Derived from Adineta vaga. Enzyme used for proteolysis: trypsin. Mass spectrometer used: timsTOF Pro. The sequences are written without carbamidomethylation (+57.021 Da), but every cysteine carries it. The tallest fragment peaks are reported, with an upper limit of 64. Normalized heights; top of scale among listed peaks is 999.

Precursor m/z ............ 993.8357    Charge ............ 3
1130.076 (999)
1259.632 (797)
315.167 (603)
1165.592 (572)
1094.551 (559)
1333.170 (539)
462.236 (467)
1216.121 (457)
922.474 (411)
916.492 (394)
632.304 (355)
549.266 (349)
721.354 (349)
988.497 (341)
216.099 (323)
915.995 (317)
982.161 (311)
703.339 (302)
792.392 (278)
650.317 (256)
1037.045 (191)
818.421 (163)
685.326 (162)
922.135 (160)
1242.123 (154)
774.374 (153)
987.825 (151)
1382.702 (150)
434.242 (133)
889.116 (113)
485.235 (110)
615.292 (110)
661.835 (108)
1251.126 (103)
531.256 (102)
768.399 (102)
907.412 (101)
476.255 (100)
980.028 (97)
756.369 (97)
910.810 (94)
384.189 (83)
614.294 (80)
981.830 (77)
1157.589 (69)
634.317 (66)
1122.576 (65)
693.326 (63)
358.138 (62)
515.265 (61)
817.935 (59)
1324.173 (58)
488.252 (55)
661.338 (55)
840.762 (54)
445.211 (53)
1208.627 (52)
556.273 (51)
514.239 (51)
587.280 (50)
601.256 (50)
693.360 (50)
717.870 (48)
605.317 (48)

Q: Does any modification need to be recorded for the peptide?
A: No reportable modification.

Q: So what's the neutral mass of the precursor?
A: M = (m/z − 1.00728) × 3 = 2978.485 Da.

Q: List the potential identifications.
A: SQVFSTAADNQPVVTIQVFEGERPMTK
P(correct): 99%

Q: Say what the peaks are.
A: 216.099 -> b_2; 315.167 -> b_3; 358.138 -> int DNQ; 434.242 -> a_4; 445.211 -> b_4-NH3; 462.236 -> b_4; 476.255 -> y_4; 531.256 -> b_5-H2O; 549.266 -> b_5; 632.304 -> b_6-H2O; 650.317 -> b_6; 661.338 -> y_11^2; 693.360 -> a_7; 703.339 -> b_7-H2O; 717.870 -> y_12^2; 721.354 -> b_7; 768.399 -> y_13^2; 774.374 -> b_8-H2O; 792.392 -> b_8; 817.935 -> y_14^2; 818.421 -> y_7; 889.116 -> y_24^3; 907.412 -> b_9; 915.995 -> y_16^2; 916.492 -> y_16^2+i; 922.135 -> y_25^3; 922.474 -> y_25^3+i; 980.028 -> y_17^2; 987.825 -> parent-H2O^3; 1037.045 -> y_18^2; 1130.076 -> y_20^2; 1165.592 -> y_21^2; 1216.121 -> y_22^2; 1251.126 -> y_23-NH3^2; 1259.632 -> y_23^2; 1324.173 -> y_24-H2O^2; 1333.170 -> y_24^2; 1382.702 -> y_25^2